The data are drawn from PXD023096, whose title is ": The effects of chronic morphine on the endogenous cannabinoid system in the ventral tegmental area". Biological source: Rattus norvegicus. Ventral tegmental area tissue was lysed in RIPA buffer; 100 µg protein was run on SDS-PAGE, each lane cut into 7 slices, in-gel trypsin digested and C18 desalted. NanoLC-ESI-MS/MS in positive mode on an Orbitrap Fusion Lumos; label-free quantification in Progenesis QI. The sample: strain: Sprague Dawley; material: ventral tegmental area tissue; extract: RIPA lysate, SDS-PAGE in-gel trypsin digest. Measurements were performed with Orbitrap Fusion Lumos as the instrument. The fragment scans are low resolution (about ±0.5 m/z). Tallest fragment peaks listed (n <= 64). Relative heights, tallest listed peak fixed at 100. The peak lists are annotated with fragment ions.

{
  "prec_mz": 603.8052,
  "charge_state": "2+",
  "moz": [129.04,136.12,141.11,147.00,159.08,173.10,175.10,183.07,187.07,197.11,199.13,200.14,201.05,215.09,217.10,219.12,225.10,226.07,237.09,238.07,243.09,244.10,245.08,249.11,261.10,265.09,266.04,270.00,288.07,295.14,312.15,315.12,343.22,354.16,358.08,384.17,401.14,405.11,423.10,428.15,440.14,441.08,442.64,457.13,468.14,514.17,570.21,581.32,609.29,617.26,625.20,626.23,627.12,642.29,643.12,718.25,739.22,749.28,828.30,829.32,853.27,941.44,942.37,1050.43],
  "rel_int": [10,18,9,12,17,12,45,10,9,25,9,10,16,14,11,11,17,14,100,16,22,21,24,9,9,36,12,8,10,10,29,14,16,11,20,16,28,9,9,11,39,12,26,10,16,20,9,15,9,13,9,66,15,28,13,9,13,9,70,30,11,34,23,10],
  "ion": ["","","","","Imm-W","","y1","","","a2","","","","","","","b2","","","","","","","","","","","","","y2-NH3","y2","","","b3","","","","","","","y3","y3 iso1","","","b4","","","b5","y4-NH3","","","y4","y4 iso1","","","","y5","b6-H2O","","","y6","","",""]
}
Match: (-17.03)-QLENIWQHR (confident)
PTMs: ammonia loss on the N-terminus
Precursor error: +1.4 ppm
Protein: Triple functional domain protein (Trio, F1M0Z1)
Position in protein: 550-558
Neutral mass: 1205.596 Da